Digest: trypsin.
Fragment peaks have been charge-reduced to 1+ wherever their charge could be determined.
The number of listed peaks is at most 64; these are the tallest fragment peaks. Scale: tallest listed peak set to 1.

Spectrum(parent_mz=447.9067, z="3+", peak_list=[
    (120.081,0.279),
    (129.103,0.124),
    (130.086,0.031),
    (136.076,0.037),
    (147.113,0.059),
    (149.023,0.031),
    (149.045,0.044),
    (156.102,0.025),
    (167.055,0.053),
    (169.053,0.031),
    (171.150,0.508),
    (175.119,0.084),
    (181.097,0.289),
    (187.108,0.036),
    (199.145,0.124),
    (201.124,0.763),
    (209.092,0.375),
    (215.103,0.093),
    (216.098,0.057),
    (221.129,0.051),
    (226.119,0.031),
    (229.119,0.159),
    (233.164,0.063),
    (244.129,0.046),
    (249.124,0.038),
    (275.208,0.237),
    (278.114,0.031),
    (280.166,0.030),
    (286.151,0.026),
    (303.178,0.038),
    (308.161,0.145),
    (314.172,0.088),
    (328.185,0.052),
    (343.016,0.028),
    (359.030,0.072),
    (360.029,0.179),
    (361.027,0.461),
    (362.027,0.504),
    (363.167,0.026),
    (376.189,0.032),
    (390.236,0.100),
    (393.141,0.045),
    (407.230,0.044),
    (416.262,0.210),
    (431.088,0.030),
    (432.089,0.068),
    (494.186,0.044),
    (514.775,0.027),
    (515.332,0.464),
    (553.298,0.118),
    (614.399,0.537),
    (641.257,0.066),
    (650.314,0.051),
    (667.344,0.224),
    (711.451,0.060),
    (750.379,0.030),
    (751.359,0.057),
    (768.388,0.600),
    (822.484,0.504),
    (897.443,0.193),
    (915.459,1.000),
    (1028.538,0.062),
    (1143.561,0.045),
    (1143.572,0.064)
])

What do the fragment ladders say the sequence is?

The precursor's neutral mass is 1340.698 Da, given m/z 447.9067 and charge 3+.

y ladder, read from the C-terminal end, beginning with water plus a proton (19.018):
y1 147.113: +128.095 = K
y2 275.208: +128.095 = K
y3 390.236: +115.028 = D
y4 553.298: +163.062 = Y
y5 667.344: +114.046 = N
y6 768.388: +101.044 = T
y7 915.459: +147.071 = F
y8 1028.538: +113.079 = L/I
y9 1143.572: +115.034 = D
The gap from the last y ion to the whole peptide (MH+) is 198.13, which corresponds to maybe V + V

b series, read from the N-terminus, beginning at a proton (1.007):
b2 199.145: +198.138 = maybe V + V
b3 314.172: +115.027 = D

That gives [198.138 Da]DLFTNYDKK; these steps do not settle the rest. Leu and Ile weigh the same, so both are written L.

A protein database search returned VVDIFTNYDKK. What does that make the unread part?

198.138 Da is VV, whose residues add up to 198.137.
The whole peptide comes to 1340.698 Da, against 1340.698 measured.

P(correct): 99%
Assignments: 147.113 y(1), 275.208 y(2), 390.236 y(3), 553.298 y(4), 667.344 y(5), 768.388 y(6), 915.459 y(7), 1028.538 y(8), 514.775 y(8)²⁺, 1143.572 y(9), 199.145 b(2), 314.172 b(3), 129.103 y(1)-H2O, 130.086 y(1)-NH3, 187.108 y(3)-NH3²⁺, 650.314 y(5)-NH3, 750.379 y(6)-H2O, 751.359 y(6)-NH3, 376.189 y(6)-NH3²⁺, 897.443 y(7)-H2O, 171.150 a(2), 328.185 VDI internal, 363.167 FTN internal, 393.141 NYD internal, 494.186 TNYD internal, 120.081 imm(F), 136.076 imm(Y)